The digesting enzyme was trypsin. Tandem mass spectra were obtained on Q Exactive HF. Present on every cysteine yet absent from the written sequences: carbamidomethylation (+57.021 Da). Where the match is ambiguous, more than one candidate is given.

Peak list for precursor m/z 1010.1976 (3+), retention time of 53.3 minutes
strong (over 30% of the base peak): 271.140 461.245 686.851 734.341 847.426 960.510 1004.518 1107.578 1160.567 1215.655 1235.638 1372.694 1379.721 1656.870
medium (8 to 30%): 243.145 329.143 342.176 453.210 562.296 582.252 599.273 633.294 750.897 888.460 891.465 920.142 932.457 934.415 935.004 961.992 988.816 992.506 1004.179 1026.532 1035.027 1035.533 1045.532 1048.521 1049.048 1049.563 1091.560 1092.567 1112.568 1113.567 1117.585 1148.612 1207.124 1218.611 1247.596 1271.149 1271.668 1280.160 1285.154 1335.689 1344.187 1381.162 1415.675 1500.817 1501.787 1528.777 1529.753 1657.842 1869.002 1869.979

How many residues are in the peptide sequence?
It has 28 residues.

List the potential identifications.
NGVAQEPVHLDSPAIKHQFLLTGDTQGR
Reliability: 0.90
Close rivals: none

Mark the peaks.
243.145 [a3]; 271.140 [b3]; 329.143 [AQE internal]; 342.176 [b4]; 453.210 [b5-NH3]; 461.245 [y4]; 562.296 [PVHLD internal]; 582.252 [b6-NH3]; 599.273 [b6]; 633.294 [y6]; 686.851 [y12 2+]; 734.341 [y7]; 750.897 [y13 2+]; 847.426 [y8]; 888.460 [b17-H2O 2+]; 920.142 [y25 3+]; 932.457 [b9]; 935.004 [y17 2+]; 960.510 [y9]; 992.506 [y18 2+]; 1004.179 [prec-H2O 3+]; 1004.518 [prec-NH3 3+]; 1035.027 [b19 2+]; 1035.533 [b19 2+ isotope]; 1045.532 [b10]; 1049.048 [y19 2+]; 1091.560 [b20 2+]; 1107.578 [y10]; 1117.585 [y20 2+]; 1160.567 [b11]; 1207.124 [y22-NH3 2+]; 1215.655 [y22 2+]; 1218.611 [y11-NH3]; 1235.638 [y11]; 1247.596 [b12]; 1271.149 [y23-H2O 2+]; 1271.668 [y23-NH3 2+]; 1280.160 [y23 2+]; 1335.689 [y24-NH3 2+]; 1344.187 [y24 2+]; 1372.694 [y12]; 1379.721 [y25 2+]; 1415.675 [b14]; 1528.777 [b15]; 1656.870 [b16]; 1869.002 [y17]